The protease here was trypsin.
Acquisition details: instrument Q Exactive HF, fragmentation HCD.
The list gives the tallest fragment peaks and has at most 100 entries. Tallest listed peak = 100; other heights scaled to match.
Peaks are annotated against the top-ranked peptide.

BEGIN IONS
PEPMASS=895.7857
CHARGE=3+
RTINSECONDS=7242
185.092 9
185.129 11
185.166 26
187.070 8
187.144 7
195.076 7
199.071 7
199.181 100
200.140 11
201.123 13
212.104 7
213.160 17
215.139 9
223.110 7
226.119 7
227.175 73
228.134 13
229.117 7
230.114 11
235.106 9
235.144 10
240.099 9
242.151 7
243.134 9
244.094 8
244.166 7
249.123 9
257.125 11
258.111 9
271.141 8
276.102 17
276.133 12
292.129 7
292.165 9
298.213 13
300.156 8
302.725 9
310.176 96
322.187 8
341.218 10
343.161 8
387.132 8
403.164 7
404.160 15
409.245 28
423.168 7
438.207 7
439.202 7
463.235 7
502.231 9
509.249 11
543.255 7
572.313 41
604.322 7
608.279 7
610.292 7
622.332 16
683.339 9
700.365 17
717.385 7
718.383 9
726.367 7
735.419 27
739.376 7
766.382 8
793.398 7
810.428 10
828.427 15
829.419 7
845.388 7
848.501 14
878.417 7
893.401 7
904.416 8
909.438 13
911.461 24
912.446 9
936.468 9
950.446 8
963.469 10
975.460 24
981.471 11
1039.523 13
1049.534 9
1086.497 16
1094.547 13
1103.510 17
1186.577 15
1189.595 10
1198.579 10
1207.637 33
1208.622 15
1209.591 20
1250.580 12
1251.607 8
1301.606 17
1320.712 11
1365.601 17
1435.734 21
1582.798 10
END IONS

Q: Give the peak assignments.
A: 185.129 internal-LA, 199.181 a2, 200.140 internal-NL-CO, 201.123 internal-LN[Deamidated]-CO, 212.104 internal-TQ-H2O, 227.175 b2, 228.134 internal-NL, 229.117 internal-LN[Deamidated], 230.114 internal-TQ, 257.125 internal-QQ, 276.102 internal-QM[Oxidation], 276.133 internal-FQ, 292.129 internal-QY, 292.165 y2-H2O, 298.213 b3, 310.176 y2, 322.187 internal-AHL, 343.161 internal-NLN[Deamidated], 404.160 internal-QM[Oxidation]Q, 409.245 y3, 423.168 internal-FQM[Oxidation], 438.207 internal-TQAH, 572.313 y4, 604.322 b12^2, 683.339 y5-NH3, 700.365 y5, 718.383 b14^2, 735.419 b7, 828.427 y6, 848.501 b8, 911.461 y7-CH4SO, 975.460 y7, 1039.523 y8-CH4SO, 1086.497 y8-NH3, 1103.510 y8, 1207.637 b12, 1250.580 y9, 1320.712 b13, 1365.601 y10, 1435.734 b14, 1582.798 b15

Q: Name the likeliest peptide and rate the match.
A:
1. LLATQAHLGSTNLN[Deamidated]FQM[Oxidation]QQYVYK (98%)

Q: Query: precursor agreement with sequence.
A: The calculated m/z is 895.7829, so the error is +3.1 ppm.

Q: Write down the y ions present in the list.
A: y2, y3, y4, y5, y6, y7, y8, y9 and y10.

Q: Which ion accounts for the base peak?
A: m/z 199.181 is a2: the first 2 residues (LL), charge 1+, minus CO.